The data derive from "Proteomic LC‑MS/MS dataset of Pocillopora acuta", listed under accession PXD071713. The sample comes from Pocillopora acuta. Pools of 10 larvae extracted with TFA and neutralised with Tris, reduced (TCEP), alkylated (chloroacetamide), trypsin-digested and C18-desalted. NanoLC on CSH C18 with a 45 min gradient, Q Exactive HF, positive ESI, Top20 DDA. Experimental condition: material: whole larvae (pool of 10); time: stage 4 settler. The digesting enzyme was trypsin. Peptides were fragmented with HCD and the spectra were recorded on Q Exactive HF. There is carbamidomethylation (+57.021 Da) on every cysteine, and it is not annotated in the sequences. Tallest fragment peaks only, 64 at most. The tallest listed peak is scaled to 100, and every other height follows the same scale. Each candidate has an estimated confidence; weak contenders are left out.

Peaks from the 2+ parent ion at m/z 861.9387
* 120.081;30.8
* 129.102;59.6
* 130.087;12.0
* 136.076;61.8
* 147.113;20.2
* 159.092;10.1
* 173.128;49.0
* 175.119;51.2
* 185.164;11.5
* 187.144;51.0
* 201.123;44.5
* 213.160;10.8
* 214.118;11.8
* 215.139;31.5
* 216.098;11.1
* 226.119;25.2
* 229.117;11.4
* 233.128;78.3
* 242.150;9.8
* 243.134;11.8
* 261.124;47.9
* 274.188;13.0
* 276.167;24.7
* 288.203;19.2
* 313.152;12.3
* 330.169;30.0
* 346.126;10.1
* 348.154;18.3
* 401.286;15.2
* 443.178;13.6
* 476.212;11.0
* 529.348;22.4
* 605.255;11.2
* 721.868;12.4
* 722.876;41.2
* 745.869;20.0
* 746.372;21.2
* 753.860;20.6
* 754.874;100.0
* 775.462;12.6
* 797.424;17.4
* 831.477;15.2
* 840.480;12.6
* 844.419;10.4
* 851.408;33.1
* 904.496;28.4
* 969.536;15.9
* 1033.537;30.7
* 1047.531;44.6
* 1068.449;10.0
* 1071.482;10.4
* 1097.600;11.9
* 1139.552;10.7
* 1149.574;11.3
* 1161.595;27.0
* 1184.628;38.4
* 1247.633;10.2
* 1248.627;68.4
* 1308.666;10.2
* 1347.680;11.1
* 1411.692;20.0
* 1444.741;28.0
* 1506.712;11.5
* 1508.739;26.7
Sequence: TLPYSQEEM(ox)VQIIR
Estimated confidence: near certain, 99%
Competing matches: none close
Modified residues: oxidation on M9
Order not fixed by the main ion series: T1-L2, E8-V10
Interpreted peaks:
y1 +R	175.119
y2 +I	288.203
y3 +I	401.286
y4 +Q	529.348
y7 +EM(ox)V	904.496
y8 +E	1033.537
y9 +Q	1161.595
y10 +S	1248.627
y11 +Y	1411.692
y12 +P	1508.739
y12²⁺	754.874
b2 +TL	215.139
y8-CH4SO	969.536
y9-CH4SO	1097.600
y10-CH4SO	1184.628
y12-CH4SO	1444.741
y12-CH4SO²⁺	722.876
y12-H2O²⁺	745.869
y12-NH3²⁺	746.372
a2	187.144
internal-PYS	348.154
internal-PYSQ	476.212
internal-PYSQE	605.255
immonium Y	136.076